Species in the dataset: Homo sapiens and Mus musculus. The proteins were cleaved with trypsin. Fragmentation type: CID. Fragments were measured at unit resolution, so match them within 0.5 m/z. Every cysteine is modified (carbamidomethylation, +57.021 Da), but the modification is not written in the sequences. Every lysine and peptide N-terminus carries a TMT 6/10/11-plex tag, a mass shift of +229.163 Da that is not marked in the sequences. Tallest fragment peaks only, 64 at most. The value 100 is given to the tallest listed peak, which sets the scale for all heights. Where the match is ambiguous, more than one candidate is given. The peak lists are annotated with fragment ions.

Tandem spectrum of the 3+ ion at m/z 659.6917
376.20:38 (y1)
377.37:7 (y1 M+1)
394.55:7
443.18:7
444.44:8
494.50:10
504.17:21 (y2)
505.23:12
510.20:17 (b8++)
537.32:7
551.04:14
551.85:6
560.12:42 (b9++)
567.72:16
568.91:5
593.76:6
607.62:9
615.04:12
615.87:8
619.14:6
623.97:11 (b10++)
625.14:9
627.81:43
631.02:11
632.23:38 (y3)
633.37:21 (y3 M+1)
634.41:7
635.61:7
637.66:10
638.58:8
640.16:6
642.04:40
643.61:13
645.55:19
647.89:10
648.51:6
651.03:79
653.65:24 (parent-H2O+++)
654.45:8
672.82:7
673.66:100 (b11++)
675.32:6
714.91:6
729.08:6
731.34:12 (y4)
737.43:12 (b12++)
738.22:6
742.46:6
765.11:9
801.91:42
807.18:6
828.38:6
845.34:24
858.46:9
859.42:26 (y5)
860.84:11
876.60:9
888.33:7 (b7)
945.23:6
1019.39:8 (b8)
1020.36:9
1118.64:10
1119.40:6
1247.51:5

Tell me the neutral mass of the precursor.
Subtract 1.00728 from the m/z and multiply the result by 3: 1976.053 Da.

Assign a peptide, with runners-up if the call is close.
1) QGQSNSGMVQVQQK, confident